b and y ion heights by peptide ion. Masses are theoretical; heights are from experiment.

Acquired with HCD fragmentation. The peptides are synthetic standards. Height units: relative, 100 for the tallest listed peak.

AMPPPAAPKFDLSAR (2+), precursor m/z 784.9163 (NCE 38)
175.119 19 y(1)
203.085 11 b(2)
246.156 2 y(2)
300.138 2 b(3)
333.188 3 y(3)
397.190 1 b(4)
418.735 4 y(7)^2
446.272 45 y(4)
467.261 18 y(8)^2
502.780 11 y(9)^2
538.298 7 y(10)^2
561.299 6 y(5)
586.825 57 y(11)^2
635.351 100 y(12)^2
683.878 15 y(13)^2
708.367 15 y(6)
836.462 5 y(7)
933.515 76 y(8)
1004.552 18 y(9)
1075.589 20 y(10)
1172.642 86 y(11)
1269.695 39 y(12)
1366.748 6 y(13)

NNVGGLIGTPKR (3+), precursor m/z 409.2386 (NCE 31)
175.119 16 y(1)
200.637 6 y(3)^2
229.093 32 b(2)
251.161 2 y(4)^2
279.672 3 y(5)^2
303.214 2 y(2)
328.162 8 b(3)
336.214 22 y(6)^2
385.183 19 b(4)
392.756 6 y(7)^2
400.267 25 y(3)
421.266 12 y(8)^2
449.777 37 y(9)^2
499.311 5 y(10)^2
501.314 10 y(4)
558.336 100 y(5)
671.420 36 y(6)
784.504 2 y(7)
841.525 3 y(8)
898.547 10 y(9)

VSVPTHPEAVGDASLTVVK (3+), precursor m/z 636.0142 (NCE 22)
147.113 1 y(1)
187.108 9 b(2)
246.181 1 y(2)
286.176 2 b(3)
416.742 1 y(8)^2
445.253 1 y(9)^2
446.297 1 y(4)
459.738 1 b(9)^2
494.787 1 y(10)^2
509.272 1 b(10)^2
537.783 1 b(11)^2
559.381 1 y(5)
595.296 1 b(12)^2
621.336 1 b(6)
630.815 1 b(13)^2
643.354 2 y(13)^2
646.413 3 y(6)
711.883 2 y(14)^2
717.451 2 y(7)
730.873 1 b(15)^2
762.407 1 y(15)^2
810.933 100 y(16)^2
832.477 2 y(8)
860.467 33 y(17)^2
889.499 6 y(9)
903.983 29 y(18)^2
918.468 2 b(9)
988.567 1 y(10)
1017.536 1 b(10)
1059.604 1 y(11)
1074.558 1 b(11)
1285.700 2 y(13)